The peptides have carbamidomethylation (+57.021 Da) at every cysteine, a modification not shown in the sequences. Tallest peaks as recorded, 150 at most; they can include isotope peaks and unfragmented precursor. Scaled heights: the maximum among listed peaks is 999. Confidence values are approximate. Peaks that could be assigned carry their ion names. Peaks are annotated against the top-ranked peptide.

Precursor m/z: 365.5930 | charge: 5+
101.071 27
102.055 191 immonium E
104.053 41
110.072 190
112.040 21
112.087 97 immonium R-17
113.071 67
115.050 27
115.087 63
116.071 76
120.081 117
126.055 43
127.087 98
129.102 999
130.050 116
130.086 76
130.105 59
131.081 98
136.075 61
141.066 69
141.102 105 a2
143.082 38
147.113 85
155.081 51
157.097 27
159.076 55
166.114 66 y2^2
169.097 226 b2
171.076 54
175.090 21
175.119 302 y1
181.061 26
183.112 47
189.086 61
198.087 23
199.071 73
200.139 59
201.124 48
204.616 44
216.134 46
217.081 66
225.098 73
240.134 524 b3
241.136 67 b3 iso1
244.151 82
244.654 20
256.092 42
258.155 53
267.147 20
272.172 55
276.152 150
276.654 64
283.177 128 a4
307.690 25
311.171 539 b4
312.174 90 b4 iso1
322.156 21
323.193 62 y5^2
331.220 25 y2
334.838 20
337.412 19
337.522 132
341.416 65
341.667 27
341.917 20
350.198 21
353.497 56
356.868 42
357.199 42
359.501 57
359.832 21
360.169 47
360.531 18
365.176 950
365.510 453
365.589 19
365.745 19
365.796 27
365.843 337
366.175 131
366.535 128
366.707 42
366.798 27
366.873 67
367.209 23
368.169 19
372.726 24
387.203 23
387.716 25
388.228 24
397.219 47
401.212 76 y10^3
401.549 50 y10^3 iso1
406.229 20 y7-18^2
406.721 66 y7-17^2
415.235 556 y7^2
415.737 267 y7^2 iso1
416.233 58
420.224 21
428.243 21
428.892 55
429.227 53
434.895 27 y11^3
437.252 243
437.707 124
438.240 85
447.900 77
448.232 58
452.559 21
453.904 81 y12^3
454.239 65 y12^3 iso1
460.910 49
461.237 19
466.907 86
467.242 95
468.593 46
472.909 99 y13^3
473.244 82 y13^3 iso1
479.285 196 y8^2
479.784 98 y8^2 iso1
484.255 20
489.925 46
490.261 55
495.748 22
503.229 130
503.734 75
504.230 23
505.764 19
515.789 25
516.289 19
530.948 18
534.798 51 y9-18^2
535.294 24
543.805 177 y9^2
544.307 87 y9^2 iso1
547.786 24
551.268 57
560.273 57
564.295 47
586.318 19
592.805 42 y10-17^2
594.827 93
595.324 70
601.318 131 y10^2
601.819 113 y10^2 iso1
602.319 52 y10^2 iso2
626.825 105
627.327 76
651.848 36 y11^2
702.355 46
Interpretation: PAAAPGGTDEKPSGKERR
Conf.: 99%
Modifications: none; Elemental formula: C75H126N26O27; Precursor error: +0.0 ppm; Backbone bonds with an ion: 13 of 17; Protein match: 26S proteasome non-ATPase regulatory subunit 2 (PSMD2, Q13200); Location: 17-34; Residues whose order the peaks leave open: P1-A2, P12-S13, G14-E16

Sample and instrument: Species sampled: Homo sapiens. Method used for fragmentation: HCD.